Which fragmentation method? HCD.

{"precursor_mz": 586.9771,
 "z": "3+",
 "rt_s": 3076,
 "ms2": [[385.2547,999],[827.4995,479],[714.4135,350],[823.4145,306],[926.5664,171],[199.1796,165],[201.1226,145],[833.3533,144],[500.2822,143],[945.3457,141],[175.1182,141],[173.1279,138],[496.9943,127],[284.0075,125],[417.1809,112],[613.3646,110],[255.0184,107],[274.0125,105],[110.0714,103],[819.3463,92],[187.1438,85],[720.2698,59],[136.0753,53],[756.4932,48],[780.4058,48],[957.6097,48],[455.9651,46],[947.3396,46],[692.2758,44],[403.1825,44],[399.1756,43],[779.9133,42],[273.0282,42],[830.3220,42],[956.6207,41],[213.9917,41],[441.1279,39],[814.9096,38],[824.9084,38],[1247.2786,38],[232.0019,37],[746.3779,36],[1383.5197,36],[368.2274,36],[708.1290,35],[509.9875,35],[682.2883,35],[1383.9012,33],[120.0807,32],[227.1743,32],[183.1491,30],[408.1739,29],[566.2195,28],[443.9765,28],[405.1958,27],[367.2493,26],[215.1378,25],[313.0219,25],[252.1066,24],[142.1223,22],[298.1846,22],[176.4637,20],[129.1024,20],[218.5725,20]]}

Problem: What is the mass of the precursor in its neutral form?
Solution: 1757.909 Da, the result of (m/z minus 1.00728) times 3.

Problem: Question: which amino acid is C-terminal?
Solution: Arginine, symbol R.

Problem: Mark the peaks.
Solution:
175.12,y(1)
385.25,y(3)
500.28,y(4)
613.36,y(5)
714.41,y(6)
827.50,y(7)
823.41,y(13)^2
201.12,b(2)
368.23,y(3)-NH3
298.18,y(5)-H2O^2
173.13,a(2)
187.14,internal-LT-CO
215.14,internal-LT
252.11,internal-NH
399.18,internal-FNH
110.07,imm H
120.08,imm F

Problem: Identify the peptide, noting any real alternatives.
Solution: LSWFNHM(ox)LTIDPIR
Conf.: very likely
Not ruled out: -

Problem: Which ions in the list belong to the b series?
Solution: b2.

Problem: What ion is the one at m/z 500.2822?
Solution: At m/z 500.2822 the ion is y(4), which denotes the last 4 residues (DPIR), charge 1+.